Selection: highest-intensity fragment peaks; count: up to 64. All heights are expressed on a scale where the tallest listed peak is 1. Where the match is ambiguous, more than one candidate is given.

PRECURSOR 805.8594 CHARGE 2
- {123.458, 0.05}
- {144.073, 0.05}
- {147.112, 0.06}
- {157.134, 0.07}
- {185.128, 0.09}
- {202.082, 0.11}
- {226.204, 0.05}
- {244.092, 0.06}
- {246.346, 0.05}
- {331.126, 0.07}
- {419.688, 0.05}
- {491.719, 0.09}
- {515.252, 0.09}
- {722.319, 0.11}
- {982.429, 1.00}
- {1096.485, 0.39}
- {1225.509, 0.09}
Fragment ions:
147.112: y1
722.319: y7
982.429: y9
491.719: y9++
1096.485: y10
1225.509: y11
185.128: b2
515.252: b5
157.134: a2
202.082: internal-SN
244.092: internal-NE
331.126: internal-SNE
Sequence: LASNENPYGC(cam)SEAAK 0.90
Modifications: carbamidomethylation on C10; Formula: C66H103N19O26S; Explained intensity: 89%; Backbone bonds with an ion: 6 of 14; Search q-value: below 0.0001; Source protein: Histidinol-phosphate aminotransferase (hisC, P17731); Protein positions: 34-48; Species: Bacillus subtilis; Observed mass: 1609.704 Da

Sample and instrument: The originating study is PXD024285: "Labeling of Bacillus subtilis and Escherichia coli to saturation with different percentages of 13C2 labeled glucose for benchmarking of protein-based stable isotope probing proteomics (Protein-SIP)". Organisms in this study: Escherichia coli and Bacillus subtilis subsp. subtilis 6051-HGW. Sample details: strain: ATCC 6051; material: cells; medium: Bacillus minimal medium with glucose; treatment: glucose-2-13C labeling; dose: 0% 13C2 glucose (natural abundance). Enzyme used for proteolysis: trypsin. The instrument in this experiment was Q Exactive Plus; ions were fragmented by HCD.